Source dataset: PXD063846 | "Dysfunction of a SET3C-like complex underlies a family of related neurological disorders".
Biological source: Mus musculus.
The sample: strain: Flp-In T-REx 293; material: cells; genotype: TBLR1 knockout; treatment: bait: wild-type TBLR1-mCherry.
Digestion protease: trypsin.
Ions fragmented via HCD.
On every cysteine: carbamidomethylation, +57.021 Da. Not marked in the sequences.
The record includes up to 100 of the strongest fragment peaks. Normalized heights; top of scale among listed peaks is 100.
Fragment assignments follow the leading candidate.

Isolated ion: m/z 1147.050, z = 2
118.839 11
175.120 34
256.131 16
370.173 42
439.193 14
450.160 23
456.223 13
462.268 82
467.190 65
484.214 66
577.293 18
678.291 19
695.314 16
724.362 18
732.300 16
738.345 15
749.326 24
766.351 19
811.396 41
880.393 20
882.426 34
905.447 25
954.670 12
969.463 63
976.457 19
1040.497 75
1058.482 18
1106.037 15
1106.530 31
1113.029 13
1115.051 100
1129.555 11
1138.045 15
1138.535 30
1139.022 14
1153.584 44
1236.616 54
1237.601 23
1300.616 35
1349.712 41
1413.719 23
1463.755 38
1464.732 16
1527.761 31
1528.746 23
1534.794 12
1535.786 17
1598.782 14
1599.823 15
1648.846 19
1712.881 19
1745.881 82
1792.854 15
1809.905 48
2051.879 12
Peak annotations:
* 1115.051 = parent-64^2
* 1745.881 = y17-64
* 462.268 = y4
* 1040.497 = y10
* 484.214 = b5
* 467.190 = b5-17
* 969.463 = y9
* 1809.905 = y17
* 1153.584 = y11
* 370.173 = b4
* 1349.712 = y13-64
* 811.396 = y7
* 1463.755 = y14-64
* 1300.616 = y12
* 175.120 = y1
* 882.426 = y8
* 1527.761 = y14
* 1138.535 = parent-17^2
* 905.447 = y17^2
* 749.326 = b8-17
* 1413.719 = y13
* 880.393 = b9
* 976.457 = b10-17
* 678.291 = b7-17
* 766.351 = b8
* 724.362 = y6
* 577.293 = y5
* 1535.786 = y15-64 iso1
* 695.314 = b7
* 256.131 = b3
* 1792.854 = y17-17
* 1138.045 = parent-18^2
* 1598.782 = y15
* 456.223 = a5
* 1534.794 = y15-64
Suggested sequence: PGTNNPNANLM(+15.99)LASASFDSTVR
Match confidence: 99%
Modified residues: oxidation on M11 | Elemental formula: C95H153N29O35S | Calculated mass: 2292.0805 Da | Matched intensity: 77% | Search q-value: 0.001 | Protein: F-box-like/WD repeat-containing protein TBL1XR1 (Tbl1xr1, Q8BHJ5) | Position in protein: 404-425 | Precursor neutral mass: 2292.085 Da